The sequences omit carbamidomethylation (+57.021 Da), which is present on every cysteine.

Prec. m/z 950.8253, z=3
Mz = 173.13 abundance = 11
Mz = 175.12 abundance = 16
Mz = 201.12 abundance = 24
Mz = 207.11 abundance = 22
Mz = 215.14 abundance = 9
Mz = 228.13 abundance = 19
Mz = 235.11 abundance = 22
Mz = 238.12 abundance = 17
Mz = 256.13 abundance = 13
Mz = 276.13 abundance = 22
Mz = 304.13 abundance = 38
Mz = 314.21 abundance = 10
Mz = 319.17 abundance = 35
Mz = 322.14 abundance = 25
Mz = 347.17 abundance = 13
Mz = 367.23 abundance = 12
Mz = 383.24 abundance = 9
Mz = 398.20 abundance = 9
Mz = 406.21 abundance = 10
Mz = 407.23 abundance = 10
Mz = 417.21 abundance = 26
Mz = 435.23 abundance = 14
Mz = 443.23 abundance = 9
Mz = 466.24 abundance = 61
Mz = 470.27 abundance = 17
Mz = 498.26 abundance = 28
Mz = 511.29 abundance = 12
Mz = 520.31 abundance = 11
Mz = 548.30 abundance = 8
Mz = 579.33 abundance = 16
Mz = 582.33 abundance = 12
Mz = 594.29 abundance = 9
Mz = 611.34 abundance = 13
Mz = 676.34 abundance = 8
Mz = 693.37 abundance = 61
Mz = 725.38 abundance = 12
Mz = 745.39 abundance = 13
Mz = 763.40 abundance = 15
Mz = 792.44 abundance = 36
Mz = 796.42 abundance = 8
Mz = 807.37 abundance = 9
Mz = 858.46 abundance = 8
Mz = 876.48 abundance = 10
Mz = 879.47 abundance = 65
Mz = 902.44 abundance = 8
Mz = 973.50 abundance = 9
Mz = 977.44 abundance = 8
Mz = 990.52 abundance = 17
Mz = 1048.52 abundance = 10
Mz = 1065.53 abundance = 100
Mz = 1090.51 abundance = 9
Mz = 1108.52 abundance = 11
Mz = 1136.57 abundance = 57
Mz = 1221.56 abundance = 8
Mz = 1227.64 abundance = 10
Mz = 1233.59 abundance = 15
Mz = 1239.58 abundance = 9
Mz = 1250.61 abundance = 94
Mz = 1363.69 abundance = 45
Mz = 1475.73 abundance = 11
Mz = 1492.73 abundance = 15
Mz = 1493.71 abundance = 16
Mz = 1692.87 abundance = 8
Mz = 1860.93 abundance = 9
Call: AYSLLSGALNPASLEINADASVNIFGSR
Confidence in the match: 0.99
Mods: none; Chemical formula: C125H200N34O42; Theoretical neutral mass: 2849.4559 Da; Precursor mass error: -0.7 ppm; Explained intensity: 79%; Organism: Salmo salar
Fragment ions: 173.13 int(SL-CO), 175.12 y1+, 201.12 int(SL), 207.11 a2+, 228.13 int(LN), 235.11 b2+, 238.12 int(PAS-H2O), 256.13 int(PAS), 304.13 b3-H2O+, 314.21 int(SLL), 319.17 y3+, 322.14 b3+, 407.23 a4+, 417.21 b4-H2O+, 435.23 b4+, 466.24 y4+, 498.26 int(PASLE), 520.31 a5+, 548.30 b5+, 579.33 y5+, 611.34 int(PASLEI), 676.34 y6-NH3+, 693.37 y6+, 745.39 b8-H2O+, 763.40 b8+, 792.44 y7+, 858.46 b9-H2O+, 876.48 b9+, 879.47 y8+, 973.50 b10-NH3+, 990.52 b10+, 1065.53 y10+, 1136.57 y11+, 1227.64 b13-H2O+, 1233.59 y12-NH3+, 1250.61 y12+, 1363.69 y13+, 1492.73 y14+, 1860.93 y18+

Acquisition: This one is from Salmo salar. The sample: material: blood plasma. The digesting enzyme was trypsin. Run on Q Exactive.